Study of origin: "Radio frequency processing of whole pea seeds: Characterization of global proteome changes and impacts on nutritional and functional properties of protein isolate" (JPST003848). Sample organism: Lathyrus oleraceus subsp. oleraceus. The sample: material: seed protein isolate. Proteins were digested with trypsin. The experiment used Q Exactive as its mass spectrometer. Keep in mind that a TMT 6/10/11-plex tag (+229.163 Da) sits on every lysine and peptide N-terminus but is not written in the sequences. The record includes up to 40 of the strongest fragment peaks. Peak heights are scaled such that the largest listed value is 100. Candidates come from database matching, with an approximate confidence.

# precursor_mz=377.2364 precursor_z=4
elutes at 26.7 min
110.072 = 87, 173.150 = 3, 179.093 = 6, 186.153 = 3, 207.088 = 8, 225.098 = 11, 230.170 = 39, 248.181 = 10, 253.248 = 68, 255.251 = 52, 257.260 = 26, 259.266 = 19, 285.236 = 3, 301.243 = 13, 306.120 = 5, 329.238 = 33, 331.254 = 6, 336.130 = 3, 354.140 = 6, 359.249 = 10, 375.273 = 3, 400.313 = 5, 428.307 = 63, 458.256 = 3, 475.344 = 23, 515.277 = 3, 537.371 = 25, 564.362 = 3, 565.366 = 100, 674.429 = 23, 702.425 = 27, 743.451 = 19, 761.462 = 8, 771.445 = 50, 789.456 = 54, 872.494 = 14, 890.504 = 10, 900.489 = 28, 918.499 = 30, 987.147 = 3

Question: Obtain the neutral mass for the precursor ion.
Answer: Result 1504.916 Da; calc: (m/z − 1.00728) × 4.

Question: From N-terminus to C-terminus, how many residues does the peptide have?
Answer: It has 9 residues.

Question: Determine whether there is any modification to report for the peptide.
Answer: None to report.

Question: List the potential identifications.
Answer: VVHHSEIVK
Match confidence: 0.99

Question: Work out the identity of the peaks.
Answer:
  110.072 imm(H)
  207.088 internal HS-H2O
  225.098 internal HS
  230.170 tag ion
  301.243 a1
  329.238 b1
  336.130 internal HSE-H2O
  354.140 internal HSE
  359.249 y1-NH3
  400.313 a2
  428.307 b2
  475.344 y2
  537.371 a3
  565.366 b3
  674.429 a4
  702.425 b4
  761.462 a5
  771.445 b5-H2O
  789.456 b5
  890.504 a6
  900.489 b6-H2O
  918.499 b6

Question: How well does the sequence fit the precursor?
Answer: m/z calculated: 377.2356. Resulting error: +2.2 ppm.